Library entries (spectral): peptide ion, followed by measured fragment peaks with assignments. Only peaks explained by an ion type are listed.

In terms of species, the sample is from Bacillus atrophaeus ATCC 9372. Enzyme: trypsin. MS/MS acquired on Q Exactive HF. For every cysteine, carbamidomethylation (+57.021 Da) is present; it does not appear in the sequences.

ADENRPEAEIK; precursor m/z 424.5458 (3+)
102.056 / 282 [Imm-E]
129.103 / 999 [y1-H2O]
130.087 / 317 [y1-NH3]
147.113 / 750 [y1]
159.076 / 305 [a2]
187.072 / 351 [b2]
260.197 / 596 [y2]
478.761 / 287 [y8 2+]
543.286 / 473 [y9 2+]
600.803 / 398 [y10 2+]
Estimated confidence: 99%